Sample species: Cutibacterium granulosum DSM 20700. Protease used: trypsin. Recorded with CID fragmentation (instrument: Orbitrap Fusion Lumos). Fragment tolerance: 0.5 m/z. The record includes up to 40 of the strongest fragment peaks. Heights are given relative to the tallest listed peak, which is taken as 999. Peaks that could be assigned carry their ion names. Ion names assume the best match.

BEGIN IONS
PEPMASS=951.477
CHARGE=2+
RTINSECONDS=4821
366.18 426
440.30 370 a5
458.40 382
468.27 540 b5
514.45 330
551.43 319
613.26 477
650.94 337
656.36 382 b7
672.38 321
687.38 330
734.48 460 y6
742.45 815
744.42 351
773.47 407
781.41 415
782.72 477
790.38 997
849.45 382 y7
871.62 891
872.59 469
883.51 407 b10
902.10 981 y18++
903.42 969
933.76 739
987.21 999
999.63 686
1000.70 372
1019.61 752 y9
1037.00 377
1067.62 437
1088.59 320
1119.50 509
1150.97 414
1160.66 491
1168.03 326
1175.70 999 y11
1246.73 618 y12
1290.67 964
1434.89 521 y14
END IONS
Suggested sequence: VPGDVGMAGVAVDSILDMR (confidence 90%)
Formula: C80H136N22O27S2 | Calculated mass: 1900.9387 Da | Intensity explained: 29% | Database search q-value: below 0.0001 | Protein match: methylmalonyl-CoA mutase (H641_07687, U1GFN7) | Taxon: Cutibacterium granulosum | Observed mass: 1900.939 Da | Residues the ladder does not order: P2-V5, G6-M7, G9-V10, A11-V12, S14-R19